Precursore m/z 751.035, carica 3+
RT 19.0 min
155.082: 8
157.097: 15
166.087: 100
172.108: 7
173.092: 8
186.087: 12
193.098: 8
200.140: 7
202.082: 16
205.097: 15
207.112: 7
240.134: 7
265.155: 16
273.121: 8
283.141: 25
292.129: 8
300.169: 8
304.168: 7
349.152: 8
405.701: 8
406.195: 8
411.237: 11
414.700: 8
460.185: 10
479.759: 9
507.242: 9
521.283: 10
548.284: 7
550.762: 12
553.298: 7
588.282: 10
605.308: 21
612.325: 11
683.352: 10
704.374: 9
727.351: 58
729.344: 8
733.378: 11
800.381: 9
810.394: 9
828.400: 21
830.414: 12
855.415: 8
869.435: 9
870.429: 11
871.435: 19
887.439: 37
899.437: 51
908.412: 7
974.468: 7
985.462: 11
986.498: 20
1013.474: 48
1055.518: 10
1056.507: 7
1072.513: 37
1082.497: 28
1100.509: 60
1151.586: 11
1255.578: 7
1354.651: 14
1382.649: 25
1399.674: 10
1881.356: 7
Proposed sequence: VGARNNDTANSPGQKQGSFGVF, probability 90%
Mods: none
Annotation:
155.082: 8 internal-PG
157.097: 15 b2
166.087: 100 y1
172.108: 7 ?
173.092: 8 internal-TA
186.087: 12 internal-AN
193.098: 8 ?
200.140: 7 a3
202.082: 16 internal-NS
205.097: 15 internal-FG
207.112: 7 ?
240.134: 7 ?
265.155: 16 y2
273.121: 8 internal-ANS
283.141: 25 internal-PGQ
292.129: 8 internal-GSF
300.169: 8 ?
304.168: 7 y3-H2O
349.152: 8 internal-GSFG
405.701: 8 b8-H2O++
406.195: 8 b8-NH3++
411.237: 11 internal-PGQK
414.700: 8 b8++
460.185: 10 ?
479.759: 9 ?
507.242: 9 b10++
521.283: 10 ?
548.284: 7 ?
550.762: 12 b11++
553.298: 7 ?
588.282: 10 ?
605.308: 21 ?
612.325: 11 b6
683.352: 10 ?
704.374: 9 ?
727.351: 58 b7
729.344: 8 ?
733.378: 11 ?
800.381: 9 ?
810.394: 9 b8-H2O
828.400: 21 b8
830.414: 12 ?
855.415: 8 ?
869.435: 9 ?
870.429: 11 ?
871.435: 19 a9
887.439: 37 ?
899.437: 51 b9
908.412: 7 ?
974.468: 7 ?
985.462: 11 b20-NH3++
986.498: 20 ?
1013.474: 48 b10
1055.518: 10 ?
1056.507: 7 ?
1072.513: 37 a11
1082.497: 28 b11-H2O
1100.509: 60 b11
1151.586: 11 y11
1255.578: 7 ?
1354.651: 14 a14
1382.649: 25 b14
1399.674: 10 ?
1881.356: 7 ?

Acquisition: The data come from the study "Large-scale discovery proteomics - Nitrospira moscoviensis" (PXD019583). Organism(s): Nitrospira moscoviensis. Sample conditions: strain: M-1; genome: NZ_CP011801.1; material: cells; medium: NOB mineral salts medium with nitrite; setting: membrane bioreactor, steady state; extract: membrane protein fraction (DDM solubilised). The protease here was chymotrypsin. The instrument was Q Exactive.